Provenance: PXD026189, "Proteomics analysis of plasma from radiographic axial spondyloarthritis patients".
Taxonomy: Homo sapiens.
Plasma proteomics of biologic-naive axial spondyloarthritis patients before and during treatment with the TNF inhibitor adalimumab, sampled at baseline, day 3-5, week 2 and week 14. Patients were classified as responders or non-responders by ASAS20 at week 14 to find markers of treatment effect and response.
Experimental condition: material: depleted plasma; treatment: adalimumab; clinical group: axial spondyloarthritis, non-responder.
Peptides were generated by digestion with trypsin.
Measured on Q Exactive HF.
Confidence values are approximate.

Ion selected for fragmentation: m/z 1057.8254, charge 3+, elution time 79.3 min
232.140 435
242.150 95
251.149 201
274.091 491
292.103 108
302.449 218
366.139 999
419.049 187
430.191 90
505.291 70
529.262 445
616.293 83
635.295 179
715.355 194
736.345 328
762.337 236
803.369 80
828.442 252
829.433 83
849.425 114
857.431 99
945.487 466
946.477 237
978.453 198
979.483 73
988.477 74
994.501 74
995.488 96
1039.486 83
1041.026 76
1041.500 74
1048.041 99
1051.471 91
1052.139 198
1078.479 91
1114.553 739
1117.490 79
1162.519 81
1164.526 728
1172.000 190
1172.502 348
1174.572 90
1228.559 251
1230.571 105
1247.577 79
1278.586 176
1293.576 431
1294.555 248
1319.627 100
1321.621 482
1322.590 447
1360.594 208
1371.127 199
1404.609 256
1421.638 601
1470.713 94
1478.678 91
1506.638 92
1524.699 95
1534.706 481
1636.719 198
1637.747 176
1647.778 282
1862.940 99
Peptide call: DGEKVSVLC(+57.02)QEN(+0.98)YLIQEGEEITC(+57.02)KDGR at M+1 - 55%; DGEKVSVLC(+57.02)Q(+0.98)ENYLIQEGEEITC(+57.02)KDGR at M+1 - 35%
Taxon: Homo sapiens
Identified fragments, taking the likeliest candidate: y2 232.140 | int IQ 242.150 | b4 430.191 | b5 529.262 | b6 616.293 | y5 635.295 | b7 715.355 | y6 736.345 | b13^2 762.337 | b8 828.442 | y7 849.425 | y8 978.453 | b9 988.477 | p-H2O^3 1051.471 | y10 1164.526 | y19^2 1172.000 | y19^2+i 1172.502 | y20^2 1228.559 | y11 1293.576 | y22^2 1321.621 | b12 1360.594 | y23^2 1371.127 | y12-NH3 1404.609 | y12 1421.638 | b13-NH3 1506.638 | y13 1534.706 | y14 1647.778